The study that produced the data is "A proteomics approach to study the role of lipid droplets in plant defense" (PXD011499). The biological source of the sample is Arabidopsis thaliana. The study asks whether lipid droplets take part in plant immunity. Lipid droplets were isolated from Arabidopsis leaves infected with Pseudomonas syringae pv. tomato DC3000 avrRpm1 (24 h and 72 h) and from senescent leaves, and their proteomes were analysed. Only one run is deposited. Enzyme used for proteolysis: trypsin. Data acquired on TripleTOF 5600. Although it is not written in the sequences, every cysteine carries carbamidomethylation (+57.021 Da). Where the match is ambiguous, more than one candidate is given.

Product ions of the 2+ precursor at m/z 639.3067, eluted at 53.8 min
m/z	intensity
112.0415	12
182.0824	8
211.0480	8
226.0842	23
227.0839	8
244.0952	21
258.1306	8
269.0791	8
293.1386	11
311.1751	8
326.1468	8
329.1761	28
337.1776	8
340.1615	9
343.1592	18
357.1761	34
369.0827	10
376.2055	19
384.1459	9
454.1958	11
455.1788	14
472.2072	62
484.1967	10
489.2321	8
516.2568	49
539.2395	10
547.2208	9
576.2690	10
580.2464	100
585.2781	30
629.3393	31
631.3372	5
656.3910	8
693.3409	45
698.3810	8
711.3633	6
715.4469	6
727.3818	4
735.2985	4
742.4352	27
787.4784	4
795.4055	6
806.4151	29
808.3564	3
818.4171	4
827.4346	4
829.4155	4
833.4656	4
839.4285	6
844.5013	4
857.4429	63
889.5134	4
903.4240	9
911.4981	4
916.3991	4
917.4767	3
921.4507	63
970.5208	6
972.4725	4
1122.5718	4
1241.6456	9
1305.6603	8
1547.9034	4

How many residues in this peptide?
Its length is 11 residues.

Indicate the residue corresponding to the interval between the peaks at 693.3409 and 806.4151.
The distance between the peaks is 113.0742, which fits the residue mass of leucine or isoleucine (L/I), 113.0841.

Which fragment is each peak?
580.2464 [y5+], 693.3409 [y6+ +I], 806.4151 [y7+ +L], 921.4507 [y8+ +D], 244.0952 [b2+ +(ac)-SN], 357.1761 [b3+ +I], 472.2072 [b4+ +D], 585.2781 [b5+ +L], 698.3810 [b6+ +I], 516.2568 [y5-CH4SO+], 629.3393 [y6-CH4SO+], 903.4240 [y8-H2O+], 226.0842 [b2-H2O+], 454.1958 [b4-H2O+], 455.1788 [b4-NH3+], 329.1761 [a3+]

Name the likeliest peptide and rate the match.
* (ac)-SNIDLIGM(ox)SNR	0.99

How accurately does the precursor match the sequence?
The m/z should be 639.3114 in theory, so the error is -7.3 ppm.

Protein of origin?
Vesicle-associated protein 1-1 (PVA11, Q8VZ95), residues 2 to 12; it is shared, with other genes numbering 2.